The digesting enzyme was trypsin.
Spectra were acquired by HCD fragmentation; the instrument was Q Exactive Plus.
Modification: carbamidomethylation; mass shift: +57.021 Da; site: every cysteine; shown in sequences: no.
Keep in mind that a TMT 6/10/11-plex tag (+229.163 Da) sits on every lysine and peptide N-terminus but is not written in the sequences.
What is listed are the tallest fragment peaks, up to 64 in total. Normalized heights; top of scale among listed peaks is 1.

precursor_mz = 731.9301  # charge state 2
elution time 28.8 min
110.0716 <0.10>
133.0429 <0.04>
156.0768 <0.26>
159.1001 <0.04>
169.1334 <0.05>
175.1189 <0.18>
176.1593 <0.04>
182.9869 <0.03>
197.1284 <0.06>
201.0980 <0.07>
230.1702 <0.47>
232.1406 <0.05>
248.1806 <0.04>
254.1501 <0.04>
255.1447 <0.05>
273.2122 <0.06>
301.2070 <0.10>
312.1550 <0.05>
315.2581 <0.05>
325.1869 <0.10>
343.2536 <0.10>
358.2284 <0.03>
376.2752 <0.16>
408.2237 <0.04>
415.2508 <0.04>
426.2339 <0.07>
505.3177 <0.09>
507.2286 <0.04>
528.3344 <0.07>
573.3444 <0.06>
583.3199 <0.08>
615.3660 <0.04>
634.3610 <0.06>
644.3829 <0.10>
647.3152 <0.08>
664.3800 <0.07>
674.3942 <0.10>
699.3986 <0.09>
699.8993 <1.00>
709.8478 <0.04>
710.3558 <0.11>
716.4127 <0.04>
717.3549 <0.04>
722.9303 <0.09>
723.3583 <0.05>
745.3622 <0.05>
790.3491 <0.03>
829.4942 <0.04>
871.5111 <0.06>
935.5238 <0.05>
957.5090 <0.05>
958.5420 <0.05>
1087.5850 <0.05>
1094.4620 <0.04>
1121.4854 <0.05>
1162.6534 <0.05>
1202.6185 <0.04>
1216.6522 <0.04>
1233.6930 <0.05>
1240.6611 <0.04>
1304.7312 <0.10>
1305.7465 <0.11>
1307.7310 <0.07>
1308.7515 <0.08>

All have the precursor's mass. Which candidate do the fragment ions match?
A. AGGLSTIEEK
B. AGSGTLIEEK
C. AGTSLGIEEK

Answer: A

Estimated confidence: high
Peak labels: y(1) = 376.28; y(2) = 505.32; y(3) = 634.36; y(6) = 935.52; y(9) = 1162.65; b(1) = 301.21; b(2) = 358.23; b(3) = 415.25; b(4) = 528.33; b(5) = 615.37; b(6) = 716.41; b(7) = 829.49; b(8) = 958.54; b(9) = 1087.59; a(1) = 273.21; precursor-H2O²⁺ = 722.93; tag ion = 230.17